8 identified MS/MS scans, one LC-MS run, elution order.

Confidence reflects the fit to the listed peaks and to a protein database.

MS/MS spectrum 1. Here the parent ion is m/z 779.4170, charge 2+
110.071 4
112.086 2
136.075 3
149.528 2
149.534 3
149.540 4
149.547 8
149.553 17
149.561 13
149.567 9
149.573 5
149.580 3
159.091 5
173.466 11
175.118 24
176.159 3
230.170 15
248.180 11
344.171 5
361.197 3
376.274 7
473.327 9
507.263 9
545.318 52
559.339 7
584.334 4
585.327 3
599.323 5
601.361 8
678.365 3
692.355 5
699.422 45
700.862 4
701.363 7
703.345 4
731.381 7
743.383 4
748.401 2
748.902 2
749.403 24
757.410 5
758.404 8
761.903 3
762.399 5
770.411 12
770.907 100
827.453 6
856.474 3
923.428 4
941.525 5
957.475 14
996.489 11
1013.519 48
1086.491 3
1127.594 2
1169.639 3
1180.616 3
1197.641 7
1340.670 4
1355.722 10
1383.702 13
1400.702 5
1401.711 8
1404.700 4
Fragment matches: 175.118 y(1) | 361.197 y(2) | 545.318 y(4) | 731.381 y(6) | 957.475 y(8) | 601.361 b(4) | 827.453 b(6) | 1013.519 b(8) | 507.263 b(8)^2 | 1197.641 b(10) | 599.323 b(10)^2 | 344.171 y(2)-NH3 | 584.334 b(4)-NH3 | 996.489 b(8)-NH3 | 1180.616 b(10)-NH3 | 1169.639 a(10) | 770.411 precursor-H2O^2 | 770.907 precursor-NH3^2 | 112.086 R-NH3 immonium | 159.091 W immonium | 230.170 intact tag
Candidate: [TMT6plex]-GGTRPEADLAWR
How sure: 90%
Cleavages seen: 5 of 11
From protein: Uncharacterized protein (CTHT_0070440, G0SHL3)

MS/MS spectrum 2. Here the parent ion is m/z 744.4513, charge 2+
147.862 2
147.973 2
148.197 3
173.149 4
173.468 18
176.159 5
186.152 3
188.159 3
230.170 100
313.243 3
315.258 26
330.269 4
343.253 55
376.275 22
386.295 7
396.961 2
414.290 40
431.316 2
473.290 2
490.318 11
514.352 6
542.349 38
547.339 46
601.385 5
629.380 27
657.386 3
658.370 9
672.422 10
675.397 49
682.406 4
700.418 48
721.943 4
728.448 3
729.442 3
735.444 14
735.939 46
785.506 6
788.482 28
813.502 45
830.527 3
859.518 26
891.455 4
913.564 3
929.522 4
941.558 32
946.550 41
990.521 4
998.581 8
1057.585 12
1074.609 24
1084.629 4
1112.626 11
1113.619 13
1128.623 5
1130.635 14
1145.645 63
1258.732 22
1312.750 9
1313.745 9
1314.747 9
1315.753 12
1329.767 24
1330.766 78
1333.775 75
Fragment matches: 376.275 y(1) | 490.318 y(2) | 547.339 y(3) | 675.397 y(4) | 788.482 y(5) | 859.518 y(6) | 946.550 y(7) | 1074.609 y(8) | 1145.645 y(9) | 343.253 b(1) | 414.290 b(2) | 542.349 b(3) | 629.380 b(4) | 700.418 b(5) | 813.502 b(6) | 941.558 b(7) | 998.581 b(8) | 1112.626 b(9) | 473.290 y(2)-NH3 | 657.386 y(4)-H2O | 658.370 y(4)-NH3 | 929.522 y(7)-NH3 | 1057.585 y(8)-NH3 | 1128.623 y(9)-NH3 | 682.406 b(5)-H2O | 315.258 a(1) | 386.295 a(2) | 514.352 a(3) | 601.385 a(4) | 672.422 a(5) | 785.506 a(6) | 913.564 a(7) | 1084.629 a(9) | 735.444 precursor-H2O^2 | 735.939 precursor-NH3^2 | 230.170 intact tag
Candidate: [TMT6plex]-LAQSAIQGNK[TMT6plex]
How sure: 99%
Cleavages seen: 9 of 9
From protein: Peptidase C14 caspase domain-containing protein (CTHT_0074520, G0SI51)

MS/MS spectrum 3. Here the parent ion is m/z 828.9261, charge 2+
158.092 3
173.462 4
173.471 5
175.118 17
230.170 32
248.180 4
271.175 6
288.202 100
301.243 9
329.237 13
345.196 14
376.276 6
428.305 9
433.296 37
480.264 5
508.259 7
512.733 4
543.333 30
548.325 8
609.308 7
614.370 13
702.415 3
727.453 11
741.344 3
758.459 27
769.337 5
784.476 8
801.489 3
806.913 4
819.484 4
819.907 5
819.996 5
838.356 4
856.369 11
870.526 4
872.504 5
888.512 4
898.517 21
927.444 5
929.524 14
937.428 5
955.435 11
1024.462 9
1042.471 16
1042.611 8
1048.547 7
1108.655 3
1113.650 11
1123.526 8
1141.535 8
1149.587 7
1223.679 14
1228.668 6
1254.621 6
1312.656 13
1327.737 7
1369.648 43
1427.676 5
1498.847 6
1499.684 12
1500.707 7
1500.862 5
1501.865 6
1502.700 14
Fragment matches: 175.118 y(1) | 288.202 y(2) | 702.415 y(6) | 801.489 y(7) | 888.512 y(8) | 1048.547 y(9) | 1149.587 y(10) | 1312.656 y(11) | 345.196 b(1) | 508.259 b(2) | 609.308 b(3) | 769.337 b(4) | 856.369 b(5) | 955.435 b(6) | 1042.471 b(7) | 1141.535 b(8) | 1254.621 b(9) | 1369.648 b(10) | 158.092 y(1)-NH3 | 271.175 y(2)-NH3 | 838.356 b(5)-H2O | 937.428 b(6)-H2O | 1024.462 b(7)-H2O | 1123.526 b(8)-H2O | 480.264 a(2) | 741.344 a(4) | 927.444 a(6) | 230.170 intact tag
Candidate: [TMT6plex]-DYTC[Carbamidomethyl]SVSVIDLR
How sure: 99%
Cleavages seen: 11 of 11
From protein: Sterol-4-alpha-carboxylate 3-dehydrogenase ERG26, decarboxylating (CTHT_0009530, G0S0C5)

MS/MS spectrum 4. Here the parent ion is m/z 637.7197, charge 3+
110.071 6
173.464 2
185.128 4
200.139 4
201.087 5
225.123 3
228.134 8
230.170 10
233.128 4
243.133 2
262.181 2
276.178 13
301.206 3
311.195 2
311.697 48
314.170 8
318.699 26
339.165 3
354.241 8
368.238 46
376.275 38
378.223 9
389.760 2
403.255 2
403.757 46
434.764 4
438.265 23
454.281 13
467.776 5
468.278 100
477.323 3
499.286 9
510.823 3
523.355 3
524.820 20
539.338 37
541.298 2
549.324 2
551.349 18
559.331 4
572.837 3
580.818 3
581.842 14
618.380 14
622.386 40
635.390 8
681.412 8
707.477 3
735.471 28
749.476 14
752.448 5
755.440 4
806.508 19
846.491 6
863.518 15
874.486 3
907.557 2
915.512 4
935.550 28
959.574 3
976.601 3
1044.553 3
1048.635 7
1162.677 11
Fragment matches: 376.275 y(1) | 539.338 y(2) | 318.699 y(3)^2 | 749.476 y(4) | 863.518 y(5) | 976.601 y(6) | 301.206 b(1) | 438.265 b(2) | 551.349 b(3) | 276.178 b(3)^2 | 622.386 b(4) | 311.697 b(4)^2 | 735.471 b(5) | 368.238 b(5)^2 | 806.508 b(6) | 403.757 b(6)^2 | 935.550 b(7) | 468.278 b(7)^2 | 1048.635 b(8) | 524.820 b(8)^2 | 1162.677 b(9) | 581.842 b(9)^2 | 618.380 y(3)-H2O | 846.491 y(5)-NH3 | 959.574 y(6)-NH3 | 572.837 b(9)-H2O^2 | 523.355 a(3) | 707.477 a(5) | 907.557 a(7) | 185.128 internal-IA | 200.139 internal-LN-CO | 201.087 internal-AE | 225.123 internal-EL-H2O | 228.134 internal-LN | 243.133 internal-EL | 314.170 internal-LAE | 110.071 H immonium | 230.170 intact tag
Candidate: [TMT6plex]-AHIALAELNLPYK[TMT6plex]
How sure: 99%
Cleavages seen: 12 of 12
From protein: Glutathione S-transferase-like protein (CTHT_0011210, G0S0T9)

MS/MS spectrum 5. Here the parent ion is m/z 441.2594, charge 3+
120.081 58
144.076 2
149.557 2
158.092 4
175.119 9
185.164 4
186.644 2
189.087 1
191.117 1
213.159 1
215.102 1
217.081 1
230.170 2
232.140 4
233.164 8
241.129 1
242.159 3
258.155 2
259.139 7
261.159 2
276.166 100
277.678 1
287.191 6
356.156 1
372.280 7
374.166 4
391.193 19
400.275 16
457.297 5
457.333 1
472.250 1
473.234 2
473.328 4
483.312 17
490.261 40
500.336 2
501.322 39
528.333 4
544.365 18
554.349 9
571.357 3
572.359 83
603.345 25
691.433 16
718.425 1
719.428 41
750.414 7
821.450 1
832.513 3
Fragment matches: 175.119 y(1) | 276.166 y(2) | 391.193 y(3) | 490.261 y(4) | 603.345 y(5) | 750.414 y(6) | 821.450 y(7) | 287.191 b(1) | 400.275 b(2) | 501.322 b(3) | 572.359 b(4) | 719.428 b(5) | 832.513 b(6) | 158.092 y(1)-NH3 | 258.155 y(2)-H2O | 259.139 y(2)-NH3 | 374.166 y(3)-NH3 | 472.250 y(4)-H2O | 473.234 y(4)-NH3 | 483.312 b(3)-H2O | 554.349 b(4)-H2O | 372.280 a(2) | 473.328 a(3) | 544.365 a(4) | 691.433 a(5) | 185.164 internal-IV-CO | 189.087 internal-DT-CO | 213.159 internal-IV | 215.102 internal-VD | 217.081 internal-DT | 233.164 internal-FI-CO | 261.159 internal-FI | 120.081 F immonium | 230.170 intact tag
Candidate: [TMT6plex]-GITAFIVDTR
How sure: 99%
Cleavages seen: 9 of 9
From protein: Isovaleryl-CoA dehydrogenase-like protein (CTHT_0013310, G0S1E5)

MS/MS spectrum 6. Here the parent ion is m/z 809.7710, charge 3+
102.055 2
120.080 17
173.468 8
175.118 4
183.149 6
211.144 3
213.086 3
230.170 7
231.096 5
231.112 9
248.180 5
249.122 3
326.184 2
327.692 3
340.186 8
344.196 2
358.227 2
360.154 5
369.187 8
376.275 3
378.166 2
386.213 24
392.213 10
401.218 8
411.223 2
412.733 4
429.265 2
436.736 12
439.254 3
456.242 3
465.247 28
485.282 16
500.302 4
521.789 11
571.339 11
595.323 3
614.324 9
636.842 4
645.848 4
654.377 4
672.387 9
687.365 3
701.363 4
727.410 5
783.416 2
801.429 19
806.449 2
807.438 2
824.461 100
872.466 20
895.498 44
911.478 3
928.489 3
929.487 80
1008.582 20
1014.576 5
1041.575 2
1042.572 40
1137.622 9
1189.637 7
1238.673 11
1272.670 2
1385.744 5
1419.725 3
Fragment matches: 175.118 y(1) | 386.213 y(4) | 485.282 y(5) | 614.324 y(6) | 727.410 y(7) | 824.461 y(8) | 412.733 y(8)^2 | 895.498 y(9) | 1008.582 y(10) | 1137.622 y(11) | 1238.673 y(12) | 1385.744 y(13) | 429.265 b(2) | 500.302 b(3) | 571.339 b(4) | 672.387 b(5) | 801.429 b(6) | 872.466 b(7) | 929.487 b(8) | 1042.572 b(9) | 1189.637 b(10) | 1419.725 b(12) | 369.187 y(4)-NH3 | 806.449 y(8)-H2O | 807.438 y(8)-NH3 | 654.377 b(5)-H2O | 783.416 b(6)-H2O | 911.478 b(8)-H2O | 1272.670 b(11)-H2O | 1014.576 a(9) | 183.149 internal-PI-CO | 211.144 internal-PI | 213.086 internal-TE-H2O | 231.096 internal-TE | 231.112 internal-FT-H2O | 249.122 internal-FT | 340.186 internal-PIE | 360.154 internal-FTE-H2O | 378.166 internal-FTE | 411.223 internal-EIAP | 439.254 internal-PIEV | 102.055 E immonium | 120.080 F immonium | 230.170 intact tag
Candidate: [TMT6plex]-AQAATEAGLFTEIAPIEVPGGR
How sure: 99%
Cleavages seen: 18 of 21
From protein: acetyl-CoA C-acetyltransferase (CTHT_0054890, G0SBV1)

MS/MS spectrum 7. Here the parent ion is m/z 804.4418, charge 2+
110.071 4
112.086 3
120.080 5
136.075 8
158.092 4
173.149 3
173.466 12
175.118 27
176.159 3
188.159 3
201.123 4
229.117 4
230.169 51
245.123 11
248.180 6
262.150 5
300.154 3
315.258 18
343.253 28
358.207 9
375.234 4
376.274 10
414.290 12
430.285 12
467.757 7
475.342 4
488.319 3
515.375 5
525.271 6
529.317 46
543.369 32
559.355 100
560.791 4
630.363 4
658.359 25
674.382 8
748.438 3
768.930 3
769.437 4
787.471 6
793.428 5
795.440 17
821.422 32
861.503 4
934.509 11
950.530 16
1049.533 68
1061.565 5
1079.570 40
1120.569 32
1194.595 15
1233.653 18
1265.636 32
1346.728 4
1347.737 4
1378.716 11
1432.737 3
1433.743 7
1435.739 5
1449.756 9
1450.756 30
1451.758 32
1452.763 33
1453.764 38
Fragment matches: 175.118 y(1) | 262.150 y(2) | 375.234 y(3) | 488.319 y(4) | 559.355 y(5) | 674.382 y(6) | 787.471 y(7) | 950.530 y(8) | 1079.570 y(9) | 1194.595 y(10) | 1265.636 y(11) | 343.253 b(1) | 414.290 b(2) | 529.317 b(3) | 658.359 b(4) | 821.422 b(5) | 934.509 b(6) | 1049.533 b(7) | 1120.569 b(8) | 1233.653 b(9) | 1346.728 b(10) | 158.092 y(1)-NH3 | 245.123 y(2)-NH3 | 358.207 y(3)-NH3 | 1061.565 y(9)-H2O | 315.258 a(1) | 630.363 a(4) | 793.428 a(5) | 795.440 precursor-H2O^2 | 201.123 internal-LS | 229.117 internal-LD | 300.154 internal-LDA | 112.086 R-NH3 immonium | 136.075 Y immonium | 230.169 intact tag | 1347.737 b(10) iso1
Candidate: [TMT6plex]-LADEYLDALLSR
How sure: 99%
Cleavages seen: 11 of 11
From protein: ferroxidase (CTHT_0015430, G0S1Z8)

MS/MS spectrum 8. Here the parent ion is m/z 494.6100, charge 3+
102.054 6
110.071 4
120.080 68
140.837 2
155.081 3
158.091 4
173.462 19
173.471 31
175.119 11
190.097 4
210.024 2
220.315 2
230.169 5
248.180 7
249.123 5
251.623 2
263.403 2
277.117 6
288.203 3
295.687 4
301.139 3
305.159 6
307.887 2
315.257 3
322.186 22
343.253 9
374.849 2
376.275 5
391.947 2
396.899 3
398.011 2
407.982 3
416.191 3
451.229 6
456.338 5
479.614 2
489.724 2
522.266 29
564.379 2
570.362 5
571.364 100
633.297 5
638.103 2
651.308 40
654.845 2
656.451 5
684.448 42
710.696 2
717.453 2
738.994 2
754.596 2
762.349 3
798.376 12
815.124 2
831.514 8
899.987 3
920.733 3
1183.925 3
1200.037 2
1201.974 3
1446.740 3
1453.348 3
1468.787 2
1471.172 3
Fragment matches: 175.119 y(1) | 322.186 y(2) | 451.229 y(3) | 522.266 y(4) | 651.308 y(5) | 798.376 y(6) | 343.253 b(1) | 456.338 b(2) | 571.364 b(3) | 684.448 b(4) | 831.514 b(5) | 158.091 y(1)-NH3 | 305.159 y(2)-NH3 | 633.297 y(5)-H2O | 315.257 a(1) | 656.451 a(4) | 249.123 internal-FE-CO | 277.117 internal-FE | 102.054 E immonium | 120.080 F immonium | 230.169 intact tag
Candidate: [TMT6plex]-LIDIFEAEFR
How sure: 99%
Cleavages seen: 9 of 9
From protein: Pseudouridine synthase RsuA/RluA-like domain-containing protein (CTHT_0046360, G0S9L9)

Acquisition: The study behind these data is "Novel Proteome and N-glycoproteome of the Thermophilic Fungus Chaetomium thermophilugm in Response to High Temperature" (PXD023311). Species sampled: Thermochaetoides thermophila. Sample details: strain: CGMCC 3.17990; material: mycelium; medium: CCM medium; time: 3 days growth; temperature: 30, 50 and 55 °C mixed in one TMT set; fraction: 1. Digestion: trypsin. Which instrument and fragmentation? Q Exactive Plus and HCD.